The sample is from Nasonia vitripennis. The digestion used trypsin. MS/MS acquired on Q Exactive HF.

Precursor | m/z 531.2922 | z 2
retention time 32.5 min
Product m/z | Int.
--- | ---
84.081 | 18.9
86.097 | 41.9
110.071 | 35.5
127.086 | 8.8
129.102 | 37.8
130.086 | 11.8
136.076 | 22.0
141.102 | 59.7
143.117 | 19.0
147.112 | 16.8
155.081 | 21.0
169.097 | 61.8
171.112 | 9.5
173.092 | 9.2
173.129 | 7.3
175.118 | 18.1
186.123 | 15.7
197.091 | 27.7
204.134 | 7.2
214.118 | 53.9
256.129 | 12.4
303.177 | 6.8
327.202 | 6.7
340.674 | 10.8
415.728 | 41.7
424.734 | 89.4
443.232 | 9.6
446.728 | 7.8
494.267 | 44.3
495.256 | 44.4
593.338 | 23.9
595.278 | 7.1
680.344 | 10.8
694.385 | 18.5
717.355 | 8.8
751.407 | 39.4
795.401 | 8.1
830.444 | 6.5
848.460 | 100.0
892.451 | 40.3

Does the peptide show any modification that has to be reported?
No, none.

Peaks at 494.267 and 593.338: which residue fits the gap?
The difference is 99.071, which corresponds to valine (V), residue mass 99.068.

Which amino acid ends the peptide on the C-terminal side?
Arginine, symbol R.

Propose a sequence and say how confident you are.
VNPGTVGVYR [near certain, 99%]

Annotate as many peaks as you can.
y1 = 175.118 | y4 = 494.267 | y5 = 593.338 | y6 = 694.385 | y7 = 751.407 | y8 = 848.460 | y8++ = 424.734 | b2 = 214.118 | y8-H2O = 830.444 | y8-H2O++ = 415.728 | b2-NH3 = 197.091 | a2 = 186.123 | internal PG-CO = 127.086 | internal PG = 155.081 | internal PGT = 256.129 | Imm-Y = 136.076

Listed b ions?
b2.

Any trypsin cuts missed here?
Zero missed sites.

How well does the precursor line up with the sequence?
The computed m/z is 531.2905; the error is therefore +3.1 ppm.

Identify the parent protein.
Aminopeptidase (A0A7M7H8G4), residues 658 to 667; the same sequence is also encoded elsewhere (other genes: 1).